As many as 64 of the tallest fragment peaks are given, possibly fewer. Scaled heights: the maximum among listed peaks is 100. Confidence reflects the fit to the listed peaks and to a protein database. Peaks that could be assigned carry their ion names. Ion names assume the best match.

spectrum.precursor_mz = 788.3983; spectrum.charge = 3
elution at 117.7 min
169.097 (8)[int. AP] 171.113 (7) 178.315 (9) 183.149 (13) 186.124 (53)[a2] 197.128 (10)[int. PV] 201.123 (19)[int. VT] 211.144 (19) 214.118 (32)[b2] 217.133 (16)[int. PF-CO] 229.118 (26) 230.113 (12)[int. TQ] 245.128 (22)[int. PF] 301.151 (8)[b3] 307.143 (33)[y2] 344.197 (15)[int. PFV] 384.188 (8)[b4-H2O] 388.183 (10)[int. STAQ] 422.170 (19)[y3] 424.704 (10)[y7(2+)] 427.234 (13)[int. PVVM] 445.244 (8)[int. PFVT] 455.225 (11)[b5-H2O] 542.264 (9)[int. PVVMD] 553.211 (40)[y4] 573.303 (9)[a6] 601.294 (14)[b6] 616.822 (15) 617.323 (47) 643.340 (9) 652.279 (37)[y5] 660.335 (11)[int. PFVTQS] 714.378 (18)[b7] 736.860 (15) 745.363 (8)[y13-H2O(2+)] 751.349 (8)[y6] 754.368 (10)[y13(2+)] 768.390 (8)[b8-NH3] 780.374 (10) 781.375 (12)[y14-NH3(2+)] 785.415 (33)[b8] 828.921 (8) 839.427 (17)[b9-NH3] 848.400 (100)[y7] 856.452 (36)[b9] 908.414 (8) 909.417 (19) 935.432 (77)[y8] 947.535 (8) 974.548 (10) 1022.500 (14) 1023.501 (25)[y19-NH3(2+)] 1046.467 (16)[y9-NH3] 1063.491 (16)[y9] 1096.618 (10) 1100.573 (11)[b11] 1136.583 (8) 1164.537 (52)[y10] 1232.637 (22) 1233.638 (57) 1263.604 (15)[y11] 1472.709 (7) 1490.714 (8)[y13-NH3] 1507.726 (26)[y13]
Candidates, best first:
#1 NVSTAQIAAPFVTQSPVVMDC[Carbamidomethyl]K, 99%
Modified residues: carbamidomethylation on C21; Molecular formula: C102H167N27O33S2; Monoisotopic mass: 2362.1661 Da; Precursor mass error: +2.9 ppm; Precursor neutral mass: 2362.173 Da; Order not fixed by the main ion series: N1-V2, T4-Q6, P10-F11, C21-K22

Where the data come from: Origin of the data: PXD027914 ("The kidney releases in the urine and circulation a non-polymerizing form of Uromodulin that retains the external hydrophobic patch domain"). Recorded for this sample: organism: Homo sapiens; method: Orbitrap Fusion Lumos, trypsin digest, EThcD. Digestion was done with trypsin. Fragmentation by HCD.